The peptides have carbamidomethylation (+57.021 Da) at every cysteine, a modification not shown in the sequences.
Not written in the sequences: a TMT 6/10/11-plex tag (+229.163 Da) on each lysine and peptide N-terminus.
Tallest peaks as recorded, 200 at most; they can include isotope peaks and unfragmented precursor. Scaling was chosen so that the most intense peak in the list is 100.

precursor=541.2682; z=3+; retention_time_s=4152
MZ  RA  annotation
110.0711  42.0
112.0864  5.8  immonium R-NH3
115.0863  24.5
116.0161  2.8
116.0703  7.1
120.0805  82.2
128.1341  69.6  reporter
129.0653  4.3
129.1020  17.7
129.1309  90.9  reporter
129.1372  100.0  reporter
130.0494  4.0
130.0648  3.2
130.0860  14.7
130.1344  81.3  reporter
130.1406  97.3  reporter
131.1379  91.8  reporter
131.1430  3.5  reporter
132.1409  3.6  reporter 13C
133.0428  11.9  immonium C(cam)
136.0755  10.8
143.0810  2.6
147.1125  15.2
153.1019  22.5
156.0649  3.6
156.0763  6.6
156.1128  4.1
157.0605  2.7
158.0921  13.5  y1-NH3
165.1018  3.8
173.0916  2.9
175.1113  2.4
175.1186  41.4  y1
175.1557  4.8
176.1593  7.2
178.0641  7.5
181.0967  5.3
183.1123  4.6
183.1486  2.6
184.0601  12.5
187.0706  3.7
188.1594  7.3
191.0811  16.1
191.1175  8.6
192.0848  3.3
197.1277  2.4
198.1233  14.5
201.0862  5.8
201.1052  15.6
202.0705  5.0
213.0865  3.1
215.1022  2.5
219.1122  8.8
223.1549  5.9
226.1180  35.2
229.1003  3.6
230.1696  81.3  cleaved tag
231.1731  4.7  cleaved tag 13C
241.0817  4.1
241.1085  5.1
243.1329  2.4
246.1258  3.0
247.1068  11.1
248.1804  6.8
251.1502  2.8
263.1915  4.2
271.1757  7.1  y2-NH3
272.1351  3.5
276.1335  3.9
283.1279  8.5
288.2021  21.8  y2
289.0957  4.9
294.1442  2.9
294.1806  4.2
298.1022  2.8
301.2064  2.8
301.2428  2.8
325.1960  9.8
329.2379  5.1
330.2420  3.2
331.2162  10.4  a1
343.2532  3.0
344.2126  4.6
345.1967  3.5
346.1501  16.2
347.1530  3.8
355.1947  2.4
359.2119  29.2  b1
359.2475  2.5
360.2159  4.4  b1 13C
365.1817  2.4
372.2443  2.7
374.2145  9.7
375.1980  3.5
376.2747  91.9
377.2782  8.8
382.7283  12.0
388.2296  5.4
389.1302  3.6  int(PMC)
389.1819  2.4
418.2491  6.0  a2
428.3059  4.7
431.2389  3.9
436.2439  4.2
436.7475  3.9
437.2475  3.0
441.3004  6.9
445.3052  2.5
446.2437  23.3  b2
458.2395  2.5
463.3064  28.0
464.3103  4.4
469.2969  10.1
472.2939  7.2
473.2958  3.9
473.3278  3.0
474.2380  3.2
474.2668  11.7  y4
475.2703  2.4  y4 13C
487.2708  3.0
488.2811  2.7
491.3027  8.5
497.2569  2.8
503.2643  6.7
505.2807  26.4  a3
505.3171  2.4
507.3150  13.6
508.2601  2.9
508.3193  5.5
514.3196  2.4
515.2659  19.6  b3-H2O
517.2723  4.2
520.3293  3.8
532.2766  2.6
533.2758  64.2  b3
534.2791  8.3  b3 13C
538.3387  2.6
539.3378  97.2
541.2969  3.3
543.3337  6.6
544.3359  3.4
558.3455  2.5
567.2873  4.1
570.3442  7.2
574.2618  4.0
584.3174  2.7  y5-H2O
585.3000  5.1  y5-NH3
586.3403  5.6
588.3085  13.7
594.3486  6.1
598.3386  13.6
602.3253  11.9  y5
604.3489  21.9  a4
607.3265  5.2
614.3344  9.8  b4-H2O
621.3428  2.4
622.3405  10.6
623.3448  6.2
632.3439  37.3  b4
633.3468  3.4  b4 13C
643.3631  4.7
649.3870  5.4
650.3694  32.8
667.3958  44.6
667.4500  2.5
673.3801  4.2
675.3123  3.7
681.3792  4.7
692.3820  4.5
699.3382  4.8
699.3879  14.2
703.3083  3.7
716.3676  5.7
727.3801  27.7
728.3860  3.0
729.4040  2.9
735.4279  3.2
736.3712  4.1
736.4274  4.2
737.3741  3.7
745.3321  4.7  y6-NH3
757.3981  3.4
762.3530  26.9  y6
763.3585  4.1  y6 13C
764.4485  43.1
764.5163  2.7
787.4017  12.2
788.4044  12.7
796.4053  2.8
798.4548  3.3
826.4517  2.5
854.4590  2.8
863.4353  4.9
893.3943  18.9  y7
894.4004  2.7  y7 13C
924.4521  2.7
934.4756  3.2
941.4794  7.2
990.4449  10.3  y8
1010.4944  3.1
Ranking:
1) ESSVPMCQGELR - 99%
Mods: only the fixed ones
Formula: C63[13C]4H113N18[15N]O23S2
Intensity explained: 44%
Cleavages seen: 10 of 11
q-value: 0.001
Source protein: Prolyl 3-hydroxylase OGFOD1 (OGFOD1, Q8N543)
Protein positions: 429-440
Measured neutral mass: 1620.783 Da

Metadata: Taxonomy: Homo sapiens. The sample: strain: KKU-100; material: biliary tract cancer cells; extract: whole proteome. Peptides were generated by digestion with trypsin. Spectrometer: Q Exactive.